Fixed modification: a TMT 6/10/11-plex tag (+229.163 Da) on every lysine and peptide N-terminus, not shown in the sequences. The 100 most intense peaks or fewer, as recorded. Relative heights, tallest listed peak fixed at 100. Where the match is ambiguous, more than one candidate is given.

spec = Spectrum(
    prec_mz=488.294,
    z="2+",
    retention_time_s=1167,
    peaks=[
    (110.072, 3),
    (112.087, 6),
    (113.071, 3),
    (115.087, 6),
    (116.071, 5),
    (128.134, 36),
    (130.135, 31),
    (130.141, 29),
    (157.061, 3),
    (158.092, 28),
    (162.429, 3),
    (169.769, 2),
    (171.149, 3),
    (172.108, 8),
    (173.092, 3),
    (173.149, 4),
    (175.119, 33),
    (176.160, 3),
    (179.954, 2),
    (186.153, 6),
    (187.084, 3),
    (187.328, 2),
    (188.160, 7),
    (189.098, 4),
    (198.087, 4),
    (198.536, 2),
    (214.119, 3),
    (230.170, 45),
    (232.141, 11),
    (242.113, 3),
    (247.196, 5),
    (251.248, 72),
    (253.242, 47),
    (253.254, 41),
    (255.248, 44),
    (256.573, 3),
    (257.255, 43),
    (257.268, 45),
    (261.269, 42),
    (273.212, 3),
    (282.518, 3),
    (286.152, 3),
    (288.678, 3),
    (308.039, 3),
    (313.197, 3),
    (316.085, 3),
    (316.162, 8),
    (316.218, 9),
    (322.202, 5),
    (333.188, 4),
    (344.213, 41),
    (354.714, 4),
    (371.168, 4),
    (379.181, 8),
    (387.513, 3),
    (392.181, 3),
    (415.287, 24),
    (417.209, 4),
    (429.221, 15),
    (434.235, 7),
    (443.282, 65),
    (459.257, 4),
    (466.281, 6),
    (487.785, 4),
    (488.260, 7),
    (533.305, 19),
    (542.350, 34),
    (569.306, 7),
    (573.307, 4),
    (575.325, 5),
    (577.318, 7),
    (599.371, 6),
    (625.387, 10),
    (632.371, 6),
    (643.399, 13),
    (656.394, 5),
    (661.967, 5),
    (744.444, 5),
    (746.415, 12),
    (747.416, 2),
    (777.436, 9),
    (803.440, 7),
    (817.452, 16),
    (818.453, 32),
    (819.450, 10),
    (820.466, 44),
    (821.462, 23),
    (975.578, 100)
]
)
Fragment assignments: immonium R-NH3 = 112.087, reporter ion = 128.134, reporter ion = 130.135, reporter ion = 130.141, y1-NH3 = 158.092, y1 = 175.119, tag ion = 230.170, y2 = 232.141, y3-NH3 = 316.162, a1 = 316.218, y3 = 333.188, b1 = 344.213, a2 = 415.287, y4-NH3 = 417.209, y4 = 434.235, b2 = 443.282, y5 = 533.305, b3 = 542.350, b4-H2O = 625.387, y6 = 632.371, b4 = 643.399, b5 = 744.444, prec = 975.578
ID: NVVTTGR
Assignment confidence: firm, 99%
Mods: only the fixed ones
Chemical formula: C38[13C]4H75N12[15N]O13
Matched intensity: 45%
Backbone bonds with an ion: 6 of 6
From protein: Nucleoside diphosphate kinase 1 (NDPK1, P47922)
Organism: Pisum sativum

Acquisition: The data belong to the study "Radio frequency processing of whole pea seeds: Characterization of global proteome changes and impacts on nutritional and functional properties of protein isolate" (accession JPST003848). The sample is from Lathyrus oleraceus subsp. oleraceus. The sample: material: seed protein isolate. Digestion: trypsin. Run on Q Exactive.